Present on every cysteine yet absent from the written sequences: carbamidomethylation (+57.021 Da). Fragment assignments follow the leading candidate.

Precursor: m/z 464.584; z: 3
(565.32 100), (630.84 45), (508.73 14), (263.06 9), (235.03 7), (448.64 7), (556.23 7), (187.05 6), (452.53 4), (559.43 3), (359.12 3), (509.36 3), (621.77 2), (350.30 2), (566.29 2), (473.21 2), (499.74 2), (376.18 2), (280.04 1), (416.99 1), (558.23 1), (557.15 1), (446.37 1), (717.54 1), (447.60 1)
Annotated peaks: 559.43 y5; 508.73 y10++; 565.32 y11++ +I; 630.84 y12++ +M; 263.06 b2 +MM; 350.30 y7-H2O++; 235.03 a2
Best candidate: MMIALDGTPNK[Label:13C(6)15N(2)]GK[Label:13C(6)15N(2)] (99%)
Bonds covered: 4 of 12
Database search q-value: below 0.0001
Protein match: Enolase (eno, A6QF85)
Residues: 95-107
Taxon: Staphylococcus aureus
Neutral mass: 1390.730 Da

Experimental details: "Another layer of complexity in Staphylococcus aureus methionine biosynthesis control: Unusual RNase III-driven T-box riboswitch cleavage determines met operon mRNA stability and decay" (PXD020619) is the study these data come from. This sample is of Staphylococcus aureus subsp. aureus str. Newman origin. The protease here was trypsin. Fragments were measured at unit resolution, so match them within 0.5 m/z.